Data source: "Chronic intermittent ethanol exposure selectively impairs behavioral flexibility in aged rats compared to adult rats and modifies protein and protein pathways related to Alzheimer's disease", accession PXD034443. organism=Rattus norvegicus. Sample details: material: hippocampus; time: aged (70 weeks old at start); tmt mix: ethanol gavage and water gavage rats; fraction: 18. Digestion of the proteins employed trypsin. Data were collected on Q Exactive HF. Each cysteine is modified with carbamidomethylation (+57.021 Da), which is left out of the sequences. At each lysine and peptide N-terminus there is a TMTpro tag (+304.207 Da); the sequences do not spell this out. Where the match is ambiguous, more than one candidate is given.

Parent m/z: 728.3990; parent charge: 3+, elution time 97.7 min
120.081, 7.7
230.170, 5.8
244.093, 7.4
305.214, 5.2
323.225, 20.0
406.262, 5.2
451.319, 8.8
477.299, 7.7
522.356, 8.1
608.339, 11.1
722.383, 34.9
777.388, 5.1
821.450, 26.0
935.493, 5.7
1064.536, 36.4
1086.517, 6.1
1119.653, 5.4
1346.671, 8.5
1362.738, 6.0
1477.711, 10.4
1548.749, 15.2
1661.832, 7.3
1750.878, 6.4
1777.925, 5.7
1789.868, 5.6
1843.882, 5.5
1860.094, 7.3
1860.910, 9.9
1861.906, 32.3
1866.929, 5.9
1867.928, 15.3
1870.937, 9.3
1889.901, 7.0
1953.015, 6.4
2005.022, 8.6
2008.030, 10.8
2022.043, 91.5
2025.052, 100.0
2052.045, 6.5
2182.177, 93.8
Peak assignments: 451.319 = y1 +K, 522.356 = y2 +A, 1362.738 = y9, 1777.925 = y13, 406.262 = b1 +T, 477.299 = b2 +A, 608.339 = b3 +M, 722.383 = b4 +N, 821.450 = b5 +V, 935.493 = b6 +N, 1086.517 = b7 +E(na), 1346.671 = b9 +IF, 1477.711 = b10 +M, 1548.749 = b11 +A, 1661.832 = b12 +I, 120.081 = immonium F, 305.214 = intact tag
Ranked matches:
1. TAMNVNEIFMAIAK and a sodium ion in place of a proton (+21.982 Da), position not fixed by the fragments [highly likely, 90%]